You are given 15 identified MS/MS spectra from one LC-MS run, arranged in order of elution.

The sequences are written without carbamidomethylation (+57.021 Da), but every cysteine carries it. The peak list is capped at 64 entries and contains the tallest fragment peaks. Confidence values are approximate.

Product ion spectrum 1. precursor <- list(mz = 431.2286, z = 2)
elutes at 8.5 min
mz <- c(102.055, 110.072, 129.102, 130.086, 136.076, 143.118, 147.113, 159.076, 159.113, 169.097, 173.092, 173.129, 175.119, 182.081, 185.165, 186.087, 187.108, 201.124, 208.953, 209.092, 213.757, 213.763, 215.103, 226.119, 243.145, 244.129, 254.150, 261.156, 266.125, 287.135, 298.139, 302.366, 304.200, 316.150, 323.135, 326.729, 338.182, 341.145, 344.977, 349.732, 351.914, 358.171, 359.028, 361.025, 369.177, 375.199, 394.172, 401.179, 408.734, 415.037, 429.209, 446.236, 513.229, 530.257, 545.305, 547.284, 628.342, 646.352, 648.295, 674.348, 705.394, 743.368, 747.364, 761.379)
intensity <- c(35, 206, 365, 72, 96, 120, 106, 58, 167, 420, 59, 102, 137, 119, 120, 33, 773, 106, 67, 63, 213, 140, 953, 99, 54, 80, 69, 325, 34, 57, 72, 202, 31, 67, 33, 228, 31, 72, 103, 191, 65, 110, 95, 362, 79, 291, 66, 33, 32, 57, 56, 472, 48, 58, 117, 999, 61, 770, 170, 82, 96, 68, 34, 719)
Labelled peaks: 147.113 y1 +K | 261.156 y2 +N | 375.199 y3 +N | 446.236 y4 +A | 547.284 y5 +T | 646.352 y6 +V | 761.379 y7 +D | 215.103 b2 +VD | 129.102 y1-H2O | 130.086 y1-NH3 | 243.145 y2-H2O | 244.129 y2-NH3 | 358.171 y3-NH3 | 429.209 y4-NH3 | 530.257 y5-NH3 | 628.342 y6-H2O | 743.368 y7-H2O | 187.108 a2 | 173.092 TA internal | 173.129 VT-CO internal | 186.087 AN internal | 201.124 VT internal | 287.135 TAN internal | 298.139 DVT-H2O internal | 316.150 DVT internal | 401.179 TANN internal
Suggested sequence: VDVTANNK via the M+1 peak
ID confidence: 0.99
Bonds covered: 7 of 7
Neutral mass: 860.443 Da (M+1 peak)

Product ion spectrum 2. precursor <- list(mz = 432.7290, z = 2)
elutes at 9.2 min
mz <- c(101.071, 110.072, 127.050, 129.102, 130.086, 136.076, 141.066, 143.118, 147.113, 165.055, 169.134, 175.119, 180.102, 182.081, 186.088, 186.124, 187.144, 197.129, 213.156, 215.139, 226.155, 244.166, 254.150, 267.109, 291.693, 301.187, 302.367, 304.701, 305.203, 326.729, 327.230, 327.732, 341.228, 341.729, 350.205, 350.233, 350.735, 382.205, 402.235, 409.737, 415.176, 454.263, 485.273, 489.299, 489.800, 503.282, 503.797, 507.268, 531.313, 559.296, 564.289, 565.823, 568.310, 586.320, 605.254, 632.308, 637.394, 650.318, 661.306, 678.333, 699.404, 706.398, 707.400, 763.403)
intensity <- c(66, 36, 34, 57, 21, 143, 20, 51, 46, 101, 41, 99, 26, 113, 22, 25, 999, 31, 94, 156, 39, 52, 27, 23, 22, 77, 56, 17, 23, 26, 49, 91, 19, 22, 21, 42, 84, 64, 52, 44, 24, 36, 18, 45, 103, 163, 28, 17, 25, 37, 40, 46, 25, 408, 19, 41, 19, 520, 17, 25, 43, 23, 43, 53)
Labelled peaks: 147.113 y1 +K | 244.166 y2 +P | 301.187 y3 +G | 402.235 y4 +T | 503.282 y5 +T | 650.318 y6 +M[Oxidation] | 763.403 y7 +L | 382.205 y7²⁺ | 215.139 b2 +TL | 129.102 y1-H2O | 130.086 y1-NH3 | 226.155 y2-H2O | 485.273 y5-H2O | 586.320 y6-CH4SO | 632.308 y6-H2O | 699.404 y7-CH4SO | 350.205 y7-CH4SO²⁺ | 197.129 b2-H2O | 187.144 a2
Suggested sequence: TLM[Oxidation]TTGPK
ID confidence: 0.99
Error: +1.4 ppm
Bonds covered: 7 of 7
Neutral mass: 863.443 Da

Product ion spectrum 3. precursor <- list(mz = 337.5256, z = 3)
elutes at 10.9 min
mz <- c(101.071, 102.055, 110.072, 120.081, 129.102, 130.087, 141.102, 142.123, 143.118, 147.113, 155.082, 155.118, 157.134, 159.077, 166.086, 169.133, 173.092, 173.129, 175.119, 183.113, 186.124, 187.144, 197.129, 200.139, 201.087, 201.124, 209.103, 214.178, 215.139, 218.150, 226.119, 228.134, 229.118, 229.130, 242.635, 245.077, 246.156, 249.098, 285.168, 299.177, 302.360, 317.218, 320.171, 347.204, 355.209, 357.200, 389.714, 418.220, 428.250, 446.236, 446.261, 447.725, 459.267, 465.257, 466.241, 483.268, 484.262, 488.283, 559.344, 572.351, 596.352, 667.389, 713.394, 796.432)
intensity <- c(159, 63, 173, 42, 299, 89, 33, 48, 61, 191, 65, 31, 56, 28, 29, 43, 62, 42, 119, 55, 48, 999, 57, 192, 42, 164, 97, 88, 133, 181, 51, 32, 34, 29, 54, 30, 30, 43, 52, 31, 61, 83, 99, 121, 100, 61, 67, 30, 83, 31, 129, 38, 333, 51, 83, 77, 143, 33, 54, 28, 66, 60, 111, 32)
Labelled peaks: 147.113 y1 +K | 218.150 y2 +A | 355.209 y3 +H | 483.268 y4 +Q | 596.352 y5 +I | 667.389 y6 +A | 796.432 y7 +E | 215.139 b2 +TI | 129.102 y1-H2O | 130.087 y1-NH3 | 200.139 y2-H2O | 201.124 y2-NH3 | 465.257 y4-H2O | 466.241 y4-NH3 | 389.714 y7-H2O²⁺ | 446.261 y8-H2O²⁺ | 197.129 b2-H2O | 187.144 a2 | 173.092 EA-CO internal | 201.087 EA internal | 209.103 HA internal | 101.071 immonium Q | 102.055 immonium E | 110.072 immonium H
Suggested sequence: TIEAIQHAK
ID confidence: 0.99
Error: -0.7 ppm
Bonds covered: 7 of 8
Neutral mass: 1009.555 Da

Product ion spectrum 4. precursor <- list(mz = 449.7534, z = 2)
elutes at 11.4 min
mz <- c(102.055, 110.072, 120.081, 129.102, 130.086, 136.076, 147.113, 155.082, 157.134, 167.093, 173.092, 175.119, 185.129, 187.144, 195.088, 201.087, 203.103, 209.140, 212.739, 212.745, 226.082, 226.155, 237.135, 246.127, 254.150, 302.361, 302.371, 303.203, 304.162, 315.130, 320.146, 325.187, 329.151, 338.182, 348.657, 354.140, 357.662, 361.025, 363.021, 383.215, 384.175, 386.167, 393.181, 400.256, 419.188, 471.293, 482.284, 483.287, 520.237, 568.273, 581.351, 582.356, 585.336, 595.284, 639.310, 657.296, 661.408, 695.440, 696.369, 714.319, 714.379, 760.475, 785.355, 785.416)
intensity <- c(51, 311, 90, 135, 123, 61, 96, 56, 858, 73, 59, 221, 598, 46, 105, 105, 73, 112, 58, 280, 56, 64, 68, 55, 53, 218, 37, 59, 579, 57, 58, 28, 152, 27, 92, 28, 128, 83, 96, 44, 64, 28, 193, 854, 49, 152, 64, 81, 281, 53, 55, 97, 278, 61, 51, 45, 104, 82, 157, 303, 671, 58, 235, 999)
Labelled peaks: 147.113 y1 +K | 303.203 y3 +GV | 400.256 y4 +P | 471.293 y5 +A | 585.336 y6 +N | 714.379 y7 +Q[Deamidated] | 785.416 y8 +A | 185.129 b2 +IA | 129.102 y1-H2O | 130.086 y1-NH3 | 157.134 a2 | 155.082 PG internal | 173.092 AQ[Deamidated]-CO internal | 201.087 AQ[Deamidated] internal | 254.150 PGV internal | 315.130 AQ[Deamidated]N internal | 325.187 APGV internal | 386.167 AQ[Deamidated]NA internal
Suggested sequence: IAQ[Deamidated]NAPGVK
ID confidence: 0.99
Error: +0.3 ppm
Bonds covered: 7 of 8
Neutral mass: 897.492 Da

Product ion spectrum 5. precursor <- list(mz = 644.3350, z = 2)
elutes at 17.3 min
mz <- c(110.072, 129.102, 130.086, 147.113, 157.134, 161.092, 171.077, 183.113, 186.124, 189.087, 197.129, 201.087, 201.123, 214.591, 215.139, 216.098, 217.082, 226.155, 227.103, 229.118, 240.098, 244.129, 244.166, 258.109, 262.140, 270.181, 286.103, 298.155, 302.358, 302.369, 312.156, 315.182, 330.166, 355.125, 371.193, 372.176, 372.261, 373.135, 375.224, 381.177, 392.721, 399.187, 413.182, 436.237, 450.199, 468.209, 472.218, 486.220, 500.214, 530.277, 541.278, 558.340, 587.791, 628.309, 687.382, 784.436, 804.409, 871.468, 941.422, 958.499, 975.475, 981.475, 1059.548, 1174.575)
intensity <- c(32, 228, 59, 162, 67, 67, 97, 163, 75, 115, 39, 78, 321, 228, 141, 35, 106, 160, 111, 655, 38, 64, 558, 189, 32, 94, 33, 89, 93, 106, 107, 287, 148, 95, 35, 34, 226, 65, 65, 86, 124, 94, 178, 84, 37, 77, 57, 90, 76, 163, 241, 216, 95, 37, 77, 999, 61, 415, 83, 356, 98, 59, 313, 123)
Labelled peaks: 147.113 y1 +K | 244.166 y2 +P | 372.261 y3 +K | 558.340 y4 +W | 687.382 y5 +E | 784.436 y6 +P | 392.721 y6²⁺ | 871.468 y7 +S | 436.237 y7²⁺ | 958.499 y8 +S | 1059.548 y9 +T | 530.277 y9²⁺ | 1174.575 y10 +D | 587.791 y10²⁺ | 229.118 b2 +LD | 330.166 b3 +T | 129.102 y1-H2O | 130.086 y1-NH3 | 226.155 y2-H2O | 312.156 b3-H2O | 399.187 b4-H2O | 486.220 b5-H2O | 201.123 a2 | 161.092 TS-CO internal | 171.077 TS-H2O internal | 189.087 TS internal | 217.082 DT internal | 227.103 PE internal | 315.182 WK internal | 413.182 PEW internal | 500.214 SPEW internal | 541.278 PEWK internal
Suggested sequence: LDTSSPEWKPK
ID confidence: 0.99
Error: +3.7 ppm
Bonds covered: 10 of 10
Neutral mass: 1286.655 Da

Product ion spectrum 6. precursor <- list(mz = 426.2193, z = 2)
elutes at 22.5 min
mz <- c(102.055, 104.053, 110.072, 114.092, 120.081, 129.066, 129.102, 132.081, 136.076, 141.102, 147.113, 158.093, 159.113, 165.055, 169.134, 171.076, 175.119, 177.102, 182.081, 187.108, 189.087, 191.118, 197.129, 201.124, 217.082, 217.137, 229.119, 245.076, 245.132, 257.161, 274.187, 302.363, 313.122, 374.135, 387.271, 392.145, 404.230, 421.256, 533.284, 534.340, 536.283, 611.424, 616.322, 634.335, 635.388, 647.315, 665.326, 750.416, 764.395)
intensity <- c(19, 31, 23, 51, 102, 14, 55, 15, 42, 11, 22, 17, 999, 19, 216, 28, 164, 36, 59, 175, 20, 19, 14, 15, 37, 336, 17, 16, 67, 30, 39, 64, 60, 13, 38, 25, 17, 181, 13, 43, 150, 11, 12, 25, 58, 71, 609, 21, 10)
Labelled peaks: 175.119 y1 +R | 274.187 y2 +V | 421.256 y3 +F | 536.283 y4 +D | 665.326 y5 +E | 764.395 y6 +V | 187.108 b2 +SV | 158.093 y1-NH3 | 257.161 y2-NH3 | 404.230 y3-NH3 | 647.315 y5-H2O | 159.113 a2 | 201.124 VE-CO internal | 217.082 ED-CO internal | 229.119 VE internal | 245.076 ED internal | 374.135 EDF-H2O internal | 392.145 EDF internal | 102.055 immonium E | 120.081 immonium F
Suggested sequence: SVEDFVR
ID confidence: 0.99
Error: +6.5 ppm
Bonds covered: 6 of 6
Neutral mass: 850.424 Da

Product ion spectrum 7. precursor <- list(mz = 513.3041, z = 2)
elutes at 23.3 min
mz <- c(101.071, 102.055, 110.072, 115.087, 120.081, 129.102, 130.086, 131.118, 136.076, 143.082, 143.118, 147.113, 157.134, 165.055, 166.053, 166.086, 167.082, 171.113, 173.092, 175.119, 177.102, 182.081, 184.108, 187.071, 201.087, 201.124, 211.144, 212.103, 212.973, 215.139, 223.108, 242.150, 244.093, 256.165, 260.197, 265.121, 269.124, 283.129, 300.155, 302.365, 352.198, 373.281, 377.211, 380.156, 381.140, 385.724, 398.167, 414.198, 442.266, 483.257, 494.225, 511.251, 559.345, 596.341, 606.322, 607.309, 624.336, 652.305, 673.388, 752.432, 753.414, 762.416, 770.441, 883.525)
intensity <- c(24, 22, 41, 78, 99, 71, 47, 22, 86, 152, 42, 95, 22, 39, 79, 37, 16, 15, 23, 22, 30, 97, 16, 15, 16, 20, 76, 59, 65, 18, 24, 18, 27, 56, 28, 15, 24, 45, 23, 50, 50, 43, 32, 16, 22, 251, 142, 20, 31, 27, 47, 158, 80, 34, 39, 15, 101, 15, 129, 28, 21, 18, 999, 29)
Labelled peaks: 147.113 y1 +K | 260.197 y2 +I | 373.281 y3 +I | 559.345 y5 +GE | 673.388 y6 +N | 770.441 y7 +P | 385.724 y7²⁺ | 883.525 y8 +I | 442.266 y8²⁺ | 143.082 b2 +AA | 256.165 b3 +I | 129.102 y1-H2O | 130.086 y1-NH3 | 752.432 y7-H2O | 753.414 y7-NH3 | 377.211 y7-NH3²⁺ | 115.087 a2 | 184.108 PN-CO internal | 187.071 GE internal | 211.144 IP internal | 212.103 PN internal | 269.124 PNG internal | 300.155 GEI internal | 398.167 PNGE internal | 414.198 NGEI internal | 511.251 PNGEI internal | 624.336 PNGEII internal | 102.055 immonium E
Suggested sequence: AAIPNGEIIK
ID confidence: 0.99
Error: +1.9 ppm
Bonds covered: 7 of 9
Neutral mass: 1024.594 Da

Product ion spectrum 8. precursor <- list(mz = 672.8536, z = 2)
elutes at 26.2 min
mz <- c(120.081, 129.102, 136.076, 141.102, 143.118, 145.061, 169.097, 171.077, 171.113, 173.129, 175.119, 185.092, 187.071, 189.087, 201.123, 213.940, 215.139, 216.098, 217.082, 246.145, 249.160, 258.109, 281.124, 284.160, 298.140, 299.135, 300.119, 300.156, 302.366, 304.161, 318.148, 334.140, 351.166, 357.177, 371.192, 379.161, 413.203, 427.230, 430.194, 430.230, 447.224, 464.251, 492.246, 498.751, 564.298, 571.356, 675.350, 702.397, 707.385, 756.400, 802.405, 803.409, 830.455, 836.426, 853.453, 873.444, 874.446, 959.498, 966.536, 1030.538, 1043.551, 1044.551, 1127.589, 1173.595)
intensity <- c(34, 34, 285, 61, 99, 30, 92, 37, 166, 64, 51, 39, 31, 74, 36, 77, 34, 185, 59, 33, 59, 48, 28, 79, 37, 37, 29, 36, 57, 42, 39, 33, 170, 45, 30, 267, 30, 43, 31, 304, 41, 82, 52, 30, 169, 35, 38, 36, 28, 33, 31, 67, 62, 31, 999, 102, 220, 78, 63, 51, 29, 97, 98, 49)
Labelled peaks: 430.194 y4 | 756.400 y7 +GIR | 853.453 y8 +P | 427.230 y8²⁺ | 966.536 y9 +I | 145.061 b2 +SG | 216.098 b3 +A | 379.161 b4 +Y | 492.246 b5 +I | 258.109 y2-H2O | 836.426 y8-NH3 | 351.166 a4 | 464.251 a5 | 136.076 immonium Y
Suggested sequence: SGAYIPGIRPGEQ
ID confidence: 0.90
Error: +6.9 ppm
Bonds covered: 6 of 12
Neutral mass: 1343.693 Da

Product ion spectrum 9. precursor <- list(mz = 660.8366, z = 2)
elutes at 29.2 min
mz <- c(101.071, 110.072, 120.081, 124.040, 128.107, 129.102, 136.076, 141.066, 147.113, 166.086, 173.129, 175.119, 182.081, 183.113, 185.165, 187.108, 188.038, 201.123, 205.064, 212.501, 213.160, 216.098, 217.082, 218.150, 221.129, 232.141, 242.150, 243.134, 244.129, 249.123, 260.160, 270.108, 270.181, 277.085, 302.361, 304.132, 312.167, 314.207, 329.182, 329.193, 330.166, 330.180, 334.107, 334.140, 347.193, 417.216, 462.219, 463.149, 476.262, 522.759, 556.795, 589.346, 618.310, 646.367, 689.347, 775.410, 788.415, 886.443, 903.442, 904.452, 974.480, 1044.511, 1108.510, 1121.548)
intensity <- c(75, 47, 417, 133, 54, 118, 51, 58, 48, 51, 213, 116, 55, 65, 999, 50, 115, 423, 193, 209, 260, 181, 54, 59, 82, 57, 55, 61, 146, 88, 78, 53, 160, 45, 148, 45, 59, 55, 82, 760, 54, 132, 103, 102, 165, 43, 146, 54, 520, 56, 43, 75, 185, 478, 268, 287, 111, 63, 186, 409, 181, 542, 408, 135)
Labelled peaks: 175.119 y1 +R | 232.141 y2 +G | 329.193 y3 +P | 476.262 y4 +F | 589.346 y5 +I | 646.367 y6 +G | 775.410 y7 +E | 904.452 y8 +E | 1108.510 y10 +GM[Oxidation] | 213.160 b2 +LV | 270.181 b3 +G | 417.216 b4 +M[Oxidation] | 312.167 y3-NH3 | 886.443 y8-H2O | 1044.511 y10-CH4SO | 185.165 a2 | 205.064 GM[Oxidation] internal | 277.085 M[Oxidation]E internal | 304.132 VGM[Oxidation] internal | 334.107 GM[Oxidation]E internal | 463.149 GM[Oxidation]EE internal | 120.081 immonium F
Suggested sequence: LVGM[Oxidation]EEGIFPGR
ID confidence: 0.99
Error: +3.2 ppm
Bonds covered: 10 of 11
Neutral mass: 1319.659 Da

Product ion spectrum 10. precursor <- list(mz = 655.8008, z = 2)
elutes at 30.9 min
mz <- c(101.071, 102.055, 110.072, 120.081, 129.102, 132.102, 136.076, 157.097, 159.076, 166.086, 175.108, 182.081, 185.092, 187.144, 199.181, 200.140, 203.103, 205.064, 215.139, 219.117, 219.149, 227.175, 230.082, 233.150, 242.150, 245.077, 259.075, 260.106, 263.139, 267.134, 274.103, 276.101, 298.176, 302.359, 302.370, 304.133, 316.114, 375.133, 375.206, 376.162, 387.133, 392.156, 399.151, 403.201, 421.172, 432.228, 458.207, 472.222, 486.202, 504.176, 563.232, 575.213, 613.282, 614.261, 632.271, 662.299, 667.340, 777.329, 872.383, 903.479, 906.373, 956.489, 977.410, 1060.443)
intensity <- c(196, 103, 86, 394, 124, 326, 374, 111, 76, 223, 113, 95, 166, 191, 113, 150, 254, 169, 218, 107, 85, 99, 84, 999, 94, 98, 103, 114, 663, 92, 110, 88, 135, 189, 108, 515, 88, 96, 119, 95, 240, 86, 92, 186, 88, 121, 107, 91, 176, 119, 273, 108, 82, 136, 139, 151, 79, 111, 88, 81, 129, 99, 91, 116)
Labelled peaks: 132.102 y1 +L | 233.150 y2 +T | 157.097 b2 +VG | 304.133 b3 +M[Oxidation] | 403.201 b4 +V | 563.232 b5 +C | 662.299 b6 +V | 777.329 b7 +D | 906.373 b8 +E | 977.410 b9 +A | 215.139 y2-H2O | 1060.443 b10-H2O | 129.102 a2 | 375.206 a4 | 316.114 DEA internal | 375.133 CVD internal | 504.176 CVDE internal | 102.055 immonium E
Suggested sequence: VGM[Oxidation]VCVDEATTL
ID confidence: 0.99
Error: -1.8 ppm
Bonds covered: 10 of 11
Neutral mass: 1309.587 Da

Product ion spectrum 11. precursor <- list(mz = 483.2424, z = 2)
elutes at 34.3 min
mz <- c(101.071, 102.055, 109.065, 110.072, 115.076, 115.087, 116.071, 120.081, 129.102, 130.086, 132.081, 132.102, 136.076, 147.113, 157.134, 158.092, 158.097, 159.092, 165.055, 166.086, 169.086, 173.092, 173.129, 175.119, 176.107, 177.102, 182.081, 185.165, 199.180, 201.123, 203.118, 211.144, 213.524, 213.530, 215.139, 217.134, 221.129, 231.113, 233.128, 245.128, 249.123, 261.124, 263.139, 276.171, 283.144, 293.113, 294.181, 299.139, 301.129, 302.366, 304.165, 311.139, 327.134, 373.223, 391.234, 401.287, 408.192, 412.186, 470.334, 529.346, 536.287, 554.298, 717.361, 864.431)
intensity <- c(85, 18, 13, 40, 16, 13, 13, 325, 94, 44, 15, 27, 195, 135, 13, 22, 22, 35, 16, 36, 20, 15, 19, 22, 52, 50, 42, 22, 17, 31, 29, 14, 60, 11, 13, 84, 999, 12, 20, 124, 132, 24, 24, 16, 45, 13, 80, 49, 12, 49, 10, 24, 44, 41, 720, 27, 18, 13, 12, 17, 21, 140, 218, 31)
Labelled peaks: 147.113 y1 +K | 294.181 y2 +F | 391.234 y3 +P | 554.298 y4 +Y | 717.361 y5 +Y | 864.431 y6 +F | 249.123 b2 +TF | 412.186 b3 +Y | 129.102 y1-H2O | 130.086 y1-NH3 | 276.171 y2-H2O | 373.223 y3-H2O | 536.287 y4-H2O | 231.113 b2-H2O | 221.129 a2 | 217.134 PF-CO internal | 233.128 YP-CO internal | 245.128 PF internal | 261.124 YP internal | 283.144 FY-CO internal | 299.139 YY-CO internal | 311.139 FY internal | 327.134 YY internal | 408.192 YPF internal | 120.081 immonium F | 136.076 immonium Y
Suggested sequence: TFYYPFK
ID confidence: 0.99
Error: +0.8 ppm
Bonds covered: 6 of 6
Neutral mass: 964.470 Da

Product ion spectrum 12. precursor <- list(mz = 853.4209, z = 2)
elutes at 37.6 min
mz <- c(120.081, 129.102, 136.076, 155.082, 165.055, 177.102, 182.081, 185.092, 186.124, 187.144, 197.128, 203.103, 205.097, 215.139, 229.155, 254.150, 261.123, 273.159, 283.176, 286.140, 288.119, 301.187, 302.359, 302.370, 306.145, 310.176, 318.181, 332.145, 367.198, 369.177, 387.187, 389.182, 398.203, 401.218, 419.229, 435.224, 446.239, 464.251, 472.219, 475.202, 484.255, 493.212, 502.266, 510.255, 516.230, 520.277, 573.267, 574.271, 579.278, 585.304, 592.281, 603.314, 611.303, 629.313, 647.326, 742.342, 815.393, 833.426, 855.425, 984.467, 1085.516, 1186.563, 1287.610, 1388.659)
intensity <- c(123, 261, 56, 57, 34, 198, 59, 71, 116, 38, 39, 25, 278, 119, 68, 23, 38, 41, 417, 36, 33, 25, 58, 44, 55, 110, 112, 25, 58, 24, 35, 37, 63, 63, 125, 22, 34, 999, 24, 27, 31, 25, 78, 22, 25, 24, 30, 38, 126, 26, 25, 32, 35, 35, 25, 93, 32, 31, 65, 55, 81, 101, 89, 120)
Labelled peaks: 182.081 y1 +Y | 310.176 y2 +K | 367.198 y3 +G | 464.251 y4 +P | 579.278 y5 +D | 742.342 y6 +Y | 855.425 y7 +I | 984.467 y8 +E | 1085.516 y9 +T | 1186.563 y10 +T | 1287.610 y11 +T | 1388.659 y12 +T | 205.097 b2 +GF | 318.181 b3 +I | 419.229 b4 +T | 520.277 b5 +T | 446.239 y4-H2O | 401.218 b4-H2O | 502.266 b5-H2O | 603.314 b6-H2O | 177.102 a2 | 155.082 PG internal | 185.092 TT-H2O internal | 186.124 GK internal | 187.144 IT-CO internal | 197.128 IT-H2O internal | 203.103 TT internal | 215.139 IT internal | 283.176 PGK internal | 332.145 TTE internal | 398.203 DPGK internal | 120.081 immonium F | 136.076 immonium Y
Suggested sequence: GFITTTTEIYDPGKY
ID confidence: 0.99
Error: +1.5 ppm
Bonds covered: 13 of 14
Neutral mass: 1704.827 Da

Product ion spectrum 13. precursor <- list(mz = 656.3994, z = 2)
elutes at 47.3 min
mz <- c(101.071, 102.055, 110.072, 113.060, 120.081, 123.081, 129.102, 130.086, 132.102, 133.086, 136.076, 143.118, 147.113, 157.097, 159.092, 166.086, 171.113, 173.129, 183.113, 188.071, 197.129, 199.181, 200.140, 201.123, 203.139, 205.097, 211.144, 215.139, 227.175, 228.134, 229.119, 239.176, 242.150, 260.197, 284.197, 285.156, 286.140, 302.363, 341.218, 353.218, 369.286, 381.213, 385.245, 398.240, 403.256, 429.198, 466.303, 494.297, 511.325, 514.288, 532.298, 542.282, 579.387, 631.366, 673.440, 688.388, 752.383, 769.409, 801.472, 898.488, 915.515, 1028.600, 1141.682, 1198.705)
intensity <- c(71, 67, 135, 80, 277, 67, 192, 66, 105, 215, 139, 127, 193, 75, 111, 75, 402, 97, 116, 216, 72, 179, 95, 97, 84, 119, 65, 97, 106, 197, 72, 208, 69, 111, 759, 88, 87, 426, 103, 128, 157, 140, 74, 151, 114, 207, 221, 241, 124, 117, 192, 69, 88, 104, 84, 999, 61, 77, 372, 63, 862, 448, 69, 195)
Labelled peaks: 147.113 y1 +K | 260.197 y2 +I | 403.256 y3 +E[Methyl] | 532.298 y4 +E | 631.366 y5 +V | 688.388 y6 +G | 801.472 y7 +I | 915.515 y8 +N | 1028.600 y9 +L | 1141.682 y10 +L | 1198.705 y11 +G | 171.113 b2 +IG | 284.197 b3 +L | 511.325 b5 +LN | 129.102 y1-H2O | 130.086 y1-NH3 | 385.245 y3-H2O | 514.288 y4-H2O | 898.488 y8-NH3 | 494.297 b5-NH3 | 143.118 a2 | 157.097 GV internal | 199.181 LL-CO internal | 200.140 LN-CO internal | 201.123 VE-CO internal | 227.175 LL internal | 228.134 LN internal | 229.119 VE internal | 285.156 NIG internal | 286.140 GVE internal | 341.218 LLN internal | 398.240 GLLN internal | 429.198 GVEE[Methyl] internal | 102.055 immonium E
Suggested sequence: IGLLNIGVEE[Methyl]IK
ID confidence: 0.90
Error: +2.5 ppm
Bonds covered: 11 of 11
Neutral mass: 1310.784 Da

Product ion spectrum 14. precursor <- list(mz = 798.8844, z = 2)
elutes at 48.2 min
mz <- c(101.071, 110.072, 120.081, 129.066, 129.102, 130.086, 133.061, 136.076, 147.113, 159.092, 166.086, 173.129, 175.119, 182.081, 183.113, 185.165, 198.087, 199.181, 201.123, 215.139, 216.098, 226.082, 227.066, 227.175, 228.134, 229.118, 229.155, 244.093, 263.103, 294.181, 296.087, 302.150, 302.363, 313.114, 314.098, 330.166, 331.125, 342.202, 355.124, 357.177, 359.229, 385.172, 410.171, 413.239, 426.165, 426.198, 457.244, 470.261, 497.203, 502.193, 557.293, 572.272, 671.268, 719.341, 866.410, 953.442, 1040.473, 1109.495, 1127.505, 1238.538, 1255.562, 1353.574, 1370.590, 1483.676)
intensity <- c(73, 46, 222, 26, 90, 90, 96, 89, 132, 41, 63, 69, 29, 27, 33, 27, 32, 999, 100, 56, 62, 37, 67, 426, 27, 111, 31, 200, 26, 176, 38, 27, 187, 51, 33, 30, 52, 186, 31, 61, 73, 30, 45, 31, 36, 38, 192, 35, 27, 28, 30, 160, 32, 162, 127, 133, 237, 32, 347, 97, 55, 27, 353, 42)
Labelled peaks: 147.113 y1 +K | 294.181 y2 +F | 457.244 y3 +Y | 572.272 y4 +D | 719.341 y5 +F | 866.410 y6 +F | 953.442 y7 +S | 1040.473 y8 +S | 1127.505 y9 +S | 1255.562 y10 +Q | 1370.590 y11 +D | 1483.676 y12 +L | 227.175 b2 +IL | 342.202 b3 +D | 470.261 b4 +Q | 557.293 b5 +S | 129.102 y1-H2O | 130.086 y1-NH3 | 1109.495 y9-H2O | 1238.538 y10-NH3 | 1353.574 y11-NH3 | 199.181 a2 | 198.087 QS-H2O internal | 201.123 LD-CO internal | 216.098 QS internal | 229.118 LD internal | 244.093 DQ internal | 263.103 FD internal | 313.114 DQS-H2O internal | 331.125 DQS internal | 357.177 LDQ internal | 410.171 FFD internal | 426.165 FDY internal | 497.203 SFFD internal | 101.071 immonium Q | 120.081 immonium F | 136.076 immonium Y
Suggested sequence: ILDQSSSFFDYFK
ID confidence: 0.99
Error: +2.2 ppm
Bonds covered: 12 of 12
Neutral mass: 1595.754 Da

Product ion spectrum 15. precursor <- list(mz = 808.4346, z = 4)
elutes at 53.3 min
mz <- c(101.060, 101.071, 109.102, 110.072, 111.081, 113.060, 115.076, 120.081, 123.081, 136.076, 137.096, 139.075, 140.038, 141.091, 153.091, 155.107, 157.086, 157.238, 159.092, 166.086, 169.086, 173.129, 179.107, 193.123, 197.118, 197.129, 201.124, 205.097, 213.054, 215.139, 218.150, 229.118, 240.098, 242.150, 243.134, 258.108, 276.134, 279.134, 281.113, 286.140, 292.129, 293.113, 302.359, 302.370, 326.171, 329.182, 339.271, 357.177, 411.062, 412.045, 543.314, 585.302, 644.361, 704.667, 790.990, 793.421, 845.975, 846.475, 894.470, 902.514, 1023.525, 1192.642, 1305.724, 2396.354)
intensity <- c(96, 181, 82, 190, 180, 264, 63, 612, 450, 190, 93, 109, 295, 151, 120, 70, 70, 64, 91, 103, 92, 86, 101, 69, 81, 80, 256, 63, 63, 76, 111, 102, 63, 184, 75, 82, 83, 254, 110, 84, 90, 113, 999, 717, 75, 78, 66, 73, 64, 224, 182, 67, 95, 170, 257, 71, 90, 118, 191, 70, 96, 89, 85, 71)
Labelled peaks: 218.150 y2 +AK | 543.314 y5 +PVE | 644.361 y6 +T | 845.975 y15²⁺ | 902.514 y16²⁺ +I | 793.421 b7 | 894.470 b8 +T | 585.302 b10²⁺ +FQ | 201.124 y2-NH3 | 329.182 y3-H2O | 1023.525 b9-H2O | 326.171 PVE internal | 101.071 immonium Q | 110.072 immonium H | 120.081 immonium F | 846.475 y15²⁺ M+1
Suggested sequence: DNILHSLTFQEQILEALEHQILTPVEAK via the M+1 peak
ID confidence: 0.90
Bonds covered: 8 of 27
Neutral mass: 3229.709 Da (M+1 peak)

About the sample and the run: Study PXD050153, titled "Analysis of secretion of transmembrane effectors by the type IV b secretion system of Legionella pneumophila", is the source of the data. organism=Legionella pneumophila. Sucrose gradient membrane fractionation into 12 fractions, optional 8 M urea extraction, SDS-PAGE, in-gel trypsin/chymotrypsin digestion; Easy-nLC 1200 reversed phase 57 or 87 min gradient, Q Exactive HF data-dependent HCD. Digestion: trypsin. These are HCD spectra.